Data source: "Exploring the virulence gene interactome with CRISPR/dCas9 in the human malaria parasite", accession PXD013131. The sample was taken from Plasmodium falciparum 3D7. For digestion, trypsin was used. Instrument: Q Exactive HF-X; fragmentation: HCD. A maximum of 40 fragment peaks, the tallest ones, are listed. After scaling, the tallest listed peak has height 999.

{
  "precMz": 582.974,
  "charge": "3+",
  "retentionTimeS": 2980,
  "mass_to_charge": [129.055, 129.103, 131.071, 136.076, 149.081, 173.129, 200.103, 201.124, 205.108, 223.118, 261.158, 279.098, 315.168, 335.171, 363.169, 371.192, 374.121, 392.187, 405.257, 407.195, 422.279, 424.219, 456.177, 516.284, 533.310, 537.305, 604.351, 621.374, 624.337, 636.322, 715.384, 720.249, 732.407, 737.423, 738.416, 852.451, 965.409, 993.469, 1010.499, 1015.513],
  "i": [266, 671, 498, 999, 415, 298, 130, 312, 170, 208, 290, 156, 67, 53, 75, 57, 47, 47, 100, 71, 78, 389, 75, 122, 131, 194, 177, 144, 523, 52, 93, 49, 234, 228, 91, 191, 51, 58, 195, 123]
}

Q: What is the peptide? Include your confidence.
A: KLYQAQYDLSIYNK (0.99)

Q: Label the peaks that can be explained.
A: 136.08 immonium Y; 129.10 y1-H2O; 624.34 y5; 424.22 y3; 201.12 LS internal; 173.13 LS-CO internal; 261.16 y2; 732.41 b6; 737.42 y6; 1010.50 b8; 537.31 y4; 852.45 y7; 604.35 b5; 279.10 YD internal; 533.31 b4; 200.10 QA internal; 1015.51 y8; 516.28 b4-NH3; 715.38 b6-NH3; 363.17 YQA internal; 407.20 y3-NH3; 993.47 b8-NH3

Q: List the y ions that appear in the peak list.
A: y2, y3, y4, y5, y6, y7 and y8.

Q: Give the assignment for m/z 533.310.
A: The ion at m/z 533.310 is b4, corresponding to the first 4 residues (KLYQ), charge 1+.

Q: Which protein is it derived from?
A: Merozoite surface protein 1 (MSP1, Q8I0U8), residues 292 to 305.

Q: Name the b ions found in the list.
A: b4, b5, b6 and b8.